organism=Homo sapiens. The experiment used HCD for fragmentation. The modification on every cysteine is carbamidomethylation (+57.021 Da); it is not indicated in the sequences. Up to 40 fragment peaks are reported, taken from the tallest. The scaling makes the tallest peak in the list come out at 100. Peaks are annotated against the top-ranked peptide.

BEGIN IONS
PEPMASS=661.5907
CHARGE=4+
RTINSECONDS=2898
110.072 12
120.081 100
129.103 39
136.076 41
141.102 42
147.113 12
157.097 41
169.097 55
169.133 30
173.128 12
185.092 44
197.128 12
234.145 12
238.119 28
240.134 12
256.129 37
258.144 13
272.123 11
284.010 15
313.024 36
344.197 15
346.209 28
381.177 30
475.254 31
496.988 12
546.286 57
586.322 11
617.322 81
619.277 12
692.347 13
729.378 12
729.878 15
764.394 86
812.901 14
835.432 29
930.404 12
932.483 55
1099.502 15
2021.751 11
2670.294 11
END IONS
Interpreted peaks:
imm. F: 120.081
y1-H2O: 129.103
int. PA-CO: 141.102
y1: 147.113
a2: 157.097
int. PA: 169.097
int. PV-CO: 169.133
b2: 185.092
int. PV: 197.128
b3-H2O: 238.119
b3: 256.129
y2-NH3: 258.144
int. AAE: 272.123
int. PVF: 344.197
y3: 346.209
int. PPAD: 381.177
y4: 475.254
y5: 546.286
y6: 617.322
b8: 764.394
y8: 835.432
y9: 932.483
Proposed sequence: SPAPPADKEAEKPVFFPAFAAEAQK
How sure: fairly confident, 90%
Error: -1.6 ppm | Bonds covered: 10 of 24 | Stretches of unproven order: S1-P2, P4-K8, E9-F16, A18-F19, A23-Q24